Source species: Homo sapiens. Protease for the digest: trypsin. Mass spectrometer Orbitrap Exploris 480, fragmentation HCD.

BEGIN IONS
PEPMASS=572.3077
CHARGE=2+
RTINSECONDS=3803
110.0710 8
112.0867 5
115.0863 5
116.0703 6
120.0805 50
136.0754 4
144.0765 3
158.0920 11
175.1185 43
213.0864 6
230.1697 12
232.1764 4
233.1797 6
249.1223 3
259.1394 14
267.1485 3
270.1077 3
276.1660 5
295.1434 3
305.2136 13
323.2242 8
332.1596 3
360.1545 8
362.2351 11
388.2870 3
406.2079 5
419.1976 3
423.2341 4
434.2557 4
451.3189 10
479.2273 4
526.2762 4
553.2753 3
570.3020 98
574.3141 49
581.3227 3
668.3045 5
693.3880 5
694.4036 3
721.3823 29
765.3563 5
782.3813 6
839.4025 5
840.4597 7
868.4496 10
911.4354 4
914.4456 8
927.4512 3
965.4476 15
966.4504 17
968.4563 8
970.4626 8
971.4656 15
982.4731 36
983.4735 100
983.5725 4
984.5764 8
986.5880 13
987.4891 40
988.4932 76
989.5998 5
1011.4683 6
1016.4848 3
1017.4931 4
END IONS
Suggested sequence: (+304.21)-GPDFFTR
Probability: 98%
PTMs: a TMTpro tag on the N-terminus
Formula: C47[13C]7H79N11[15N]2O14
Matched intensity: 44%
Bond coverage: 5 of 6
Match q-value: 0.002
Organism: Homo sapiens
Neutral mass: 1142.601 Da
Residues whose order the peaks leave open: P2-D3
Annotated peaks: 175.1185 = y1; 276.1660 = y2; 423.2341 = y3; 570.3020 = y4; 782.3813 = y6; 362.2351 = b1; 574.3141 = b3; 721.3823 = b4; 868.4496 = b5; 158.0920 = y1-NH3; 259.1394 = y2-NH3; 406.2079 = y3-NH3; 553.2753 = y4-NH3; 668.3045 = y5-NH3; 765.3563 = y6-NH3; 693.3880 = a4; 840.4597 = a5; 360.1545 = int PDF; 112.0867 = Imm-R-NH3; 120.0805 = Imm-F; 305.2136 = tag ion